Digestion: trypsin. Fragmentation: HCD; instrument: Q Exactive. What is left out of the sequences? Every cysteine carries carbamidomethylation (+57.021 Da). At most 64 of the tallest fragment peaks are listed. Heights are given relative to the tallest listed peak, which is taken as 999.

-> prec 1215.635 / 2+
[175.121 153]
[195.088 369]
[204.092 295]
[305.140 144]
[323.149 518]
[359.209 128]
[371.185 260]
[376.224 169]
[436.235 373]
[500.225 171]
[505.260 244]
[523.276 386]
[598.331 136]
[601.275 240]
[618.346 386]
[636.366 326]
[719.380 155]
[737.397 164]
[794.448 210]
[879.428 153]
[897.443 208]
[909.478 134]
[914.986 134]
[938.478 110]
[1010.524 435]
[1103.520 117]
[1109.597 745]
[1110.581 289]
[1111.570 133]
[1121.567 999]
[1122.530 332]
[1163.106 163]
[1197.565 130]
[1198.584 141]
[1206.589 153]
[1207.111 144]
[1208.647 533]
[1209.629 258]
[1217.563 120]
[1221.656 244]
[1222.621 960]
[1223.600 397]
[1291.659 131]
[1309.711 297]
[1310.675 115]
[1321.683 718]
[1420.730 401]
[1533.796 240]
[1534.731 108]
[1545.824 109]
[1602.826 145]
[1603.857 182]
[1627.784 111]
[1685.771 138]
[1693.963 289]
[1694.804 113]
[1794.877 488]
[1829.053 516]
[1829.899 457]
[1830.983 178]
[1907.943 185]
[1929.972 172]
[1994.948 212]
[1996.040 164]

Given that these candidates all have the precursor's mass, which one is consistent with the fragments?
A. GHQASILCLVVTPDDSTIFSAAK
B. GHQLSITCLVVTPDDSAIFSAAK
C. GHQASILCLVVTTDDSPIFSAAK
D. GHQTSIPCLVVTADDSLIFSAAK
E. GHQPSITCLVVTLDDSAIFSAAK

Result: B, GHQLSITCLVVTPDDSAIFSAAK.

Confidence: confident, 99%
What each peak is: 1121.567 [y11], 1222.621 [y12], 1109.597 [b10], 1321.683 [y13], 1208.647 [b11], 323.149 [b3], 1794.877 [b17], 1010.524 [b9], 1420.730 [y14], 523.276 [b5], 618.346 [b6-H2O], 436.235 [b4], 195.088 [b2], 636.366 [y6], 1309.711 [b12], 505.260 [b5-H2O], 1533.796 [y15], 794.448 [y8], 897.443 [b8], 1907.943 [b18], 376.224 [y4], 737.397 [b7], 719.380 [b7-H2O], 879.428 [b8-H2O], 1207.111 [precursor-NH3++], 305.140 [b3-H2O], 909.478 [y9], 1291.659 [b12-H2O], 1103.520 [y11-H2O]